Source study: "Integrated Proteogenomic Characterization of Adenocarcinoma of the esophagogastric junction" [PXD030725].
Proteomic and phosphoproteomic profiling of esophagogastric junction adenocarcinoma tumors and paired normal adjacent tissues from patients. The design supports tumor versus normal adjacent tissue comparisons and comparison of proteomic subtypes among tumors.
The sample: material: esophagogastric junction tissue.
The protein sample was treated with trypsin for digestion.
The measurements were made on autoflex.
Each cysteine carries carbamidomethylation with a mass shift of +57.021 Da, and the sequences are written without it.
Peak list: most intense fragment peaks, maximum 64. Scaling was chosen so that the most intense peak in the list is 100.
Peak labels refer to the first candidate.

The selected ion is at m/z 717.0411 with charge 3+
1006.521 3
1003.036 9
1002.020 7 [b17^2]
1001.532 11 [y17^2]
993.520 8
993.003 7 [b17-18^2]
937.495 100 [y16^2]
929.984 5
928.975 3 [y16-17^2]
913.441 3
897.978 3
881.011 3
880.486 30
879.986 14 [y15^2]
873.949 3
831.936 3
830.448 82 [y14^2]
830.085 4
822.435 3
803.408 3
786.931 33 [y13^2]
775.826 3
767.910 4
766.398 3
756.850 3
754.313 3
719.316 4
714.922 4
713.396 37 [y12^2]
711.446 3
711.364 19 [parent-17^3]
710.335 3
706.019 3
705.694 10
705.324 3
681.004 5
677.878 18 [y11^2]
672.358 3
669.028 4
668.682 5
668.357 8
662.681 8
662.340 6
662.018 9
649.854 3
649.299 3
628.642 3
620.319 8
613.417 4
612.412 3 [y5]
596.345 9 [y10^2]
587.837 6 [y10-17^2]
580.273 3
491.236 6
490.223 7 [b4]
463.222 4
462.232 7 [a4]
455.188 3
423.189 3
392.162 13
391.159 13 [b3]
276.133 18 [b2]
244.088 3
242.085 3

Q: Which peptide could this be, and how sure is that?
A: FQDVSFAYPNRPDRPVLK [confident, 99%]

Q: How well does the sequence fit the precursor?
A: -4.7 ppm, based on a calculated m/z of 717.0445.

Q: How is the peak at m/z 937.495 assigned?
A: The peak at m/z 937.495 is the ion y16^2, which here means the last 16 residues (DVSFAYPNRPDRPVLK), charge 2+.